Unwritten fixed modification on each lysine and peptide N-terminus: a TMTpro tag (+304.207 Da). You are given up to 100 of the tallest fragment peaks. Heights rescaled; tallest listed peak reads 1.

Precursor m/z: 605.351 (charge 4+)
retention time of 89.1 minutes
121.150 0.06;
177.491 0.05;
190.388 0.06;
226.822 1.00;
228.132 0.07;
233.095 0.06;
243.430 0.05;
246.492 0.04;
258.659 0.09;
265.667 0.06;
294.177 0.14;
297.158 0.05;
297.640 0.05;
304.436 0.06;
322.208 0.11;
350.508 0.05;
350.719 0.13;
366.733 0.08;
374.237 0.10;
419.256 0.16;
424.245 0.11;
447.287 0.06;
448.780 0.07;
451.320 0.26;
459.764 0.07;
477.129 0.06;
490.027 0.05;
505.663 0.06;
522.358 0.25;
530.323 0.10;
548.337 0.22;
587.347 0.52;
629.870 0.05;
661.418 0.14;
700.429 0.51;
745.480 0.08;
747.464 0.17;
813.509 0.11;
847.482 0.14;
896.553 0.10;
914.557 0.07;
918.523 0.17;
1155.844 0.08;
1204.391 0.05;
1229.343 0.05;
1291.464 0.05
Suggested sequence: AATLADAINLLADNPQAK [0.90]
Mods: only the fixed ones
Formula: C94[13C]14H182N24[15N]4O33
Calculated monoisotopic mass: 2417.3775 Da
Intensity explained: 27%
Bond coverage: 8 of 17
Precursor neutral mass: 2417.375 Da
Stretches of unproven order: A1-A2, A5-D6, I8-N14, P15-Q16
Ion assignments: 451.320: y1, 522.358: y2, 747.464: y4, 374.237: y4^2, 447.287: b2, 548.337: b3, 661.418: b4, 847.482: b6, 918.523: b7, 530.323: b3-H2O, 297.158: PQA internal

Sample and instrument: Proteolytic enzyme: trypsin. Measurements were performed with Orbitrap Fusion Lumos as the instrument.